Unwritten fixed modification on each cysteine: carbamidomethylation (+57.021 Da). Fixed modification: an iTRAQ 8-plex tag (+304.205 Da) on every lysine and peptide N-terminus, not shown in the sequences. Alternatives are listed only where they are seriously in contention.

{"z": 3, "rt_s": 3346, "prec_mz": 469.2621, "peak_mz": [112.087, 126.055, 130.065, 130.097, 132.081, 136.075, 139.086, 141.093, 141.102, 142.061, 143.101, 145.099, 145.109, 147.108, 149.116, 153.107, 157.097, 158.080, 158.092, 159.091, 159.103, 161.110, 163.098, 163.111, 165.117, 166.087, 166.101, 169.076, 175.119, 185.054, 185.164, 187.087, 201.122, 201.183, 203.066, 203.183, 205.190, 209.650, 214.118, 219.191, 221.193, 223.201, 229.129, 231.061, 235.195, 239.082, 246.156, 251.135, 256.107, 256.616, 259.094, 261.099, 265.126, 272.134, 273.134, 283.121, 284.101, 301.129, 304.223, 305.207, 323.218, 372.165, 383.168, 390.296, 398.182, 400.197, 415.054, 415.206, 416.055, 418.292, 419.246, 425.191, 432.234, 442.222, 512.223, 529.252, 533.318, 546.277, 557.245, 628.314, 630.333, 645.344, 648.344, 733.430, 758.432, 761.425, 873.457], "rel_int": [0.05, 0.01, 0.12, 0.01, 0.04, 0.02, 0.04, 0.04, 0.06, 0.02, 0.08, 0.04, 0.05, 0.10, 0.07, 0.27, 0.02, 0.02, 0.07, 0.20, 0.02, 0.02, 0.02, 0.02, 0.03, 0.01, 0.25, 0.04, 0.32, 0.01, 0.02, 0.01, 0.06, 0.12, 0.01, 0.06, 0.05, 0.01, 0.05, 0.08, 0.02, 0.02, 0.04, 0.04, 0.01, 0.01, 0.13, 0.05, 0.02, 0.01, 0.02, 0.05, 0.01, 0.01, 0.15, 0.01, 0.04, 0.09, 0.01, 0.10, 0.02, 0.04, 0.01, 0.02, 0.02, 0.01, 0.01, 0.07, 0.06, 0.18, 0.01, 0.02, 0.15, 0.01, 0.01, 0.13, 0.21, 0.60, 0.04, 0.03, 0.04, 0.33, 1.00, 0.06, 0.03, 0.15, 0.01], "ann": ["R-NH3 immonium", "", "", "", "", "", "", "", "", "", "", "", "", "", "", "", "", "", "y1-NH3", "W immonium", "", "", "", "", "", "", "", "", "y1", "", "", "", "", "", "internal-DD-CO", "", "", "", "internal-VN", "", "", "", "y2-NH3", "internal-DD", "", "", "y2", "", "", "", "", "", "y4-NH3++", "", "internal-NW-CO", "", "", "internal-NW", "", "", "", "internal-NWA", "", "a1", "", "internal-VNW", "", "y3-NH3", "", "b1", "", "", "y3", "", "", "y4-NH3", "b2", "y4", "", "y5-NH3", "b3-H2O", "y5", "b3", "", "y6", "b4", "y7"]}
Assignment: LDDLVNWAR 99%
Chemical formula: C56[13C]7H100N17[15N]O18 | Error: -1.7 ppm | Intensity explained: 63% | Stretches of unproven order: none

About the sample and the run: For digestion, trypsin was used. Spectra were acquired on Q Exactive.